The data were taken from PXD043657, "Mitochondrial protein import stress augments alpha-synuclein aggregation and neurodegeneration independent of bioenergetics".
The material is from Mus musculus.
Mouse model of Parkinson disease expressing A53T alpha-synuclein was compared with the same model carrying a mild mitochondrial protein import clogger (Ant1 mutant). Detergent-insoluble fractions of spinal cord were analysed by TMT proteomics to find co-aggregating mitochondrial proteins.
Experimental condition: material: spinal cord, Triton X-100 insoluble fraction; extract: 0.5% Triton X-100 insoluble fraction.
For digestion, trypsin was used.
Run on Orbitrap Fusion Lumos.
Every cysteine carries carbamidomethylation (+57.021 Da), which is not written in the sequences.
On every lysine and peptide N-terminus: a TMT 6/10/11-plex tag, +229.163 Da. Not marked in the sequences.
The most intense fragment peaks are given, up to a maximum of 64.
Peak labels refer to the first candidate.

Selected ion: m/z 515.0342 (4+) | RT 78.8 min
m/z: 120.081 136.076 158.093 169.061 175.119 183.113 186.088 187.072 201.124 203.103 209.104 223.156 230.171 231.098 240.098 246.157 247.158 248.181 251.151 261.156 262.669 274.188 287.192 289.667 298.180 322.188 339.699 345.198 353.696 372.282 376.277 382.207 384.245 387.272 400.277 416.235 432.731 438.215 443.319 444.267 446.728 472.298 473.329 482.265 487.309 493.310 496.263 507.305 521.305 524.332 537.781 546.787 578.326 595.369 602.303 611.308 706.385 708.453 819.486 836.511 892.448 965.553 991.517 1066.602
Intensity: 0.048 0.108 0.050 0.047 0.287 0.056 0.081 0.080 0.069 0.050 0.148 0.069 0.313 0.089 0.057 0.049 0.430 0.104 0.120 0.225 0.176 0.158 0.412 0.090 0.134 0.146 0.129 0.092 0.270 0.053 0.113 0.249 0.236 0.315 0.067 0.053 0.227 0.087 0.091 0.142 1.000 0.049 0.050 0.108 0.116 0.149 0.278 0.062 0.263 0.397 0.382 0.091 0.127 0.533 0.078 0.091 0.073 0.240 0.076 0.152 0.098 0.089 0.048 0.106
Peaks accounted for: y1 (175.119), y2 (274.188), y3 (387.272), y4 (524.332), y4++ (262.669), y5 (595.369), y6 (708.453), y7 (836.511), y8 (965.553), y9 (1066.602), b1 (287.192), b2 (384.245), b3 (521.305), b3++ (261.156), b4 (578.326), b4++ (289.667), b5 (706.385), b5++ (353.696), b6++ (382.207), b7 (892.448), b7++ (446.728), b8 (991.517), b8++ (496.263), b9++ (546.787), b10++ (611.308), y1-NH3 (158.093), y4-NH3 (507.305), y7-NH3 (819.486), b7-NH3++ (438.215), b9-H2O++ (537.781), b10-H2O++ (602.303), a3 (493.310), GE-H2O internal (169.061), VT-H2O internal (183.113), GQ internal (186.088), GE internal (187.072), VT internal (201.124), TE-CO internal (203.103), AH internal (209.104), HL-CO internal (223.156), TE internal (231.098), HL internal (251.151), LAH internal (322.188), tag ion (230.171)
Candidate: GPHGQGEVTEQLAHLVR
Match confidence: near certain
Alternatives: none
Molecular formula: C86[13C]4H146N27[15N]O27
Theoretical neutral mass: 2056.1017 Da
Error: +2.9 ppm
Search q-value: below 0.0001
Source protein: ubiquitinyl hydrolase 1 (Usp31, E9Q6Y8)
Protein positions: 174-190